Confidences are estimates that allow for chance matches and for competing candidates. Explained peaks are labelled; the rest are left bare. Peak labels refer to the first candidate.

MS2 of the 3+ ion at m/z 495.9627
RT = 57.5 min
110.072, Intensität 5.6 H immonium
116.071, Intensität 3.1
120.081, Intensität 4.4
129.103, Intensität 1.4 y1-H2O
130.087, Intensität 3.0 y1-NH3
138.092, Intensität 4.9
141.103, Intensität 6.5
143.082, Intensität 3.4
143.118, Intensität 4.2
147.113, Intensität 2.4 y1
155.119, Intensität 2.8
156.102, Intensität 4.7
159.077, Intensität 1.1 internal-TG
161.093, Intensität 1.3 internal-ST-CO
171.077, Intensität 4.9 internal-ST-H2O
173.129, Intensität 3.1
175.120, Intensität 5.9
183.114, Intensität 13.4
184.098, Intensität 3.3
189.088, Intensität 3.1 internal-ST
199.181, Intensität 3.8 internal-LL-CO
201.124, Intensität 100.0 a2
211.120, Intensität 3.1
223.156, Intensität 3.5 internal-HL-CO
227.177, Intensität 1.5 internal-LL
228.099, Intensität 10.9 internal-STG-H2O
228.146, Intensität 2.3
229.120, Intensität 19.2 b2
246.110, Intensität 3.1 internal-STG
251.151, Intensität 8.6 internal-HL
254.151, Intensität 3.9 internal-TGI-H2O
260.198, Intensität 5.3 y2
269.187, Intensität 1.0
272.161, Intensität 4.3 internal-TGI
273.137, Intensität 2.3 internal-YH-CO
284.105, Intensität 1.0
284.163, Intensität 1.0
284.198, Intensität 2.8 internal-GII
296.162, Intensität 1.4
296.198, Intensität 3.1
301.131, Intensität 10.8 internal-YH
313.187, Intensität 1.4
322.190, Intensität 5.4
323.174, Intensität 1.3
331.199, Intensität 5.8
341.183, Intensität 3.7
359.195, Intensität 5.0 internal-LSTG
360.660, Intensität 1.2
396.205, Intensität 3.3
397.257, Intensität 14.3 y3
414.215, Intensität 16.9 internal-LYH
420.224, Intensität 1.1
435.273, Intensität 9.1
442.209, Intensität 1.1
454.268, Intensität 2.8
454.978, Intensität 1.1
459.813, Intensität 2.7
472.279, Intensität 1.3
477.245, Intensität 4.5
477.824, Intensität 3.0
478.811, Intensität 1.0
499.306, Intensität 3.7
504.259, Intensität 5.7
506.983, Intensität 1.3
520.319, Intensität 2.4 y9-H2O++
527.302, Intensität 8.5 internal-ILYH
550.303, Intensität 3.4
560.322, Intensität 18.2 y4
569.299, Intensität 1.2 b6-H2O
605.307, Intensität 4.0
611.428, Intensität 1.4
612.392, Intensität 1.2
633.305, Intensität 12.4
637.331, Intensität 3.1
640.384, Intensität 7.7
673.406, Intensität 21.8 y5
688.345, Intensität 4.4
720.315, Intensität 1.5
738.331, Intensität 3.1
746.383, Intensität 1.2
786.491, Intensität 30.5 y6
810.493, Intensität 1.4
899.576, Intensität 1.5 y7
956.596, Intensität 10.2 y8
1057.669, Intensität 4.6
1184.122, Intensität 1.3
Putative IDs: {"DLLSTGIILYHLK": 0.99}
PTMs: none; Formula: C70H116N16O19; Source protein: Kinesin-like protein KIF16B (KIF16B, Q96L93); Organism: Homo sapiens; Neutral mass: 1484.866 Da; Order not shown by the fragments: D1-L2, L3-T5

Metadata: The biological material was derived from Homo sapiens. Peptide fragmentation: HCD.